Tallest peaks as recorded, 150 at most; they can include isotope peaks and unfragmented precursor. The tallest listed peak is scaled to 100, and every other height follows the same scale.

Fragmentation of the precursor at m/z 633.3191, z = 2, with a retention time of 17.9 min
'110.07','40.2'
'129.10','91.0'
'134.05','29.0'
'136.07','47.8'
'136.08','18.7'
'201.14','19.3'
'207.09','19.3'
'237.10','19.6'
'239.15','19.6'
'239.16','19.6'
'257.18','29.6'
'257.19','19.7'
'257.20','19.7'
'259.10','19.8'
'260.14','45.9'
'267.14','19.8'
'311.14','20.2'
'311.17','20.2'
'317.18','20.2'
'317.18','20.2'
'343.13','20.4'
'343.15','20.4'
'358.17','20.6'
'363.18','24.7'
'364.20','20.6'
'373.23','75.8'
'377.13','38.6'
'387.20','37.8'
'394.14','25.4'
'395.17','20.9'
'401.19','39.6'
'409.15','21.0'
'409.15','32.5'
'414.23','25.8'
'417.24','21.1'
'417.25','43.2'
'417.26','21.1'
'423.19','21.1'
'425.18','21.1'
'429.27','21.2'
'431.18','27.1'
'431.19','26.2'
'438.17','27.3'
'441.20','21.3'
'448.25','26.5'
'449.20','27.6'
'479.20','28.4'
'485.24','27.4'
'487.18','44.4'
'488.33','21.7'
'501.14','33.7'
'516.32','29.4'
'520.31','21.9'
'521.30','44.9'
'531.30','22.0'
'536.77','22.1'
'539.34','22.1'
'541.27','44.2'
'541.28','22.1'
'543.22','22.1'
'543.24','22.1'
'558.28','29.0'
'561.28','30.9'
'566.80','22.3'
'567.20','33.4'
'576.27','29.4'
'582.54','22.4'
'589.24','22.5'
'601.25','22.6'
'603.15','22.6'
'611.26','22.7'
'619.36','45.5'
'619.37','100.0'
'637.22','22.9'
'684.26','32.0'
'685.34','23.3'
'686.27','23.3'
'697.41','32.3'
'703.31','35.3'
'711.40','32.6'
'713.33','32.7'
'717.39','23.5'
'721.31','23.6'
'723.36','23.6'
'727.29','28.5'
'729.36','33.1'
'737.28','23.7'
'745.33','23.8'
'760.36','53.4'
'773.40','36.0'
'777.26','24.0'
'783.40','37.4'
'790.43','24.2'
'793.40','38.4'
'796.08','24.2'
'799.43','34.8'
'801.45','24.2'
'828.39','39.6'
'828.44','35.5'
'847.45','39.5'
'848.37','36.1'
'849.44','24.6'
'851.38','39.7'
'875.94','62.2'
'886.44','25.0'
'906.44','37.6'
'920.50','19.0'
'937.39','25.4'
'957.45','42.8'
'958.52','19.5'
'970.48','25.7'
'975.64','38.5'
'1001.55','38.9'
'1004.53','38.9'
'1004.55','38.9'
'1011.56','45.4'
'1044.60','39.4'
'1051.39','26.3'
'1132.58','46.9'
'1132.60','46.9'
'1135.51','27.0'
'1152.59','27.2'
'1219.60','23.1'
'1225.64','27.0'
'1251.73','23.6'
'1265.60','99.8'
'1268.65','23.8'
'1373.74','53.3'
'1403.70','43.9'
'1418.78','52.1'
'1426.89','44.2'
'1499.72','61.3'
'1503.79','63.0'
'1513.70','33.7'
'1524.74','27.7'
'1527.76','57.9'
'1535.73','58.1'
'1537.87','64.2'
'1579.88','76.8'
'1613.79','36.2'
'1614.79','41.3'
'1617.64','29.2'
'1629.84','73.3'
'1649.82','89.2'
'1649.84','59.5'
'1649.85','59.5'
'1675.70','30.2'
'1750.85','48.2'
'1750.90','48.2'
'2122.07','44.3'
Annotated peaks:
mz,ion
134.05,y(1) +D
377.13,y(4) +DGA
260.14,b(2) +MK
373.23,b(3) +I
619.36,b(5) +FV
790.43,b(7) +GN
1004.53,b(9) +VD
1132.58,b(11) +GA
566.80,b(11)++
773.40,b(7)-NH3
558.28,b(11)-NH3++
Candidates:
1) MKIFVGNVDGAD (confidence 0.90)
Mods: none
Intensity explained: 8%
Backbone bonds with an ion: 7 of 11
Source protein: RNA-binding protein 14 (RBM14, Q96PK6)
Observed mass: 1264.624 Da

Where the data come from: Sample origin: Homo sapiens. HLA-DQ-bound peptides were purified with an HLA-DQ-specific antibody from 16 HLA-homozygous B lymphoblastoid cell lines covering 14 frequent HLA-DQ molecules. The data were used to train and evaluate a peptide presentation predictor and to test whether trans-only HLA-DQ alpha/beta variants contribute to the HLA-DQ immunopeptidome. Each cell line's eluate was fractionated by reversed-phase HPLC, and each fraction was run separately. Conditions of this sample: run type: fraction series; strain: IHW09061; material: HLA-homozygous B lymphoblastoid cells; medium: RPMI with 15% fetal bovine serum and sodium pyruvate; extract: HLA-DQ-bound peptides (SPVL3 antibody affinity eluate); fraction: RP-HPLC fraction 21. Data were acquired on peptides that had not been treated with a protease. What were the spectra measured on? TripleTOF 5600.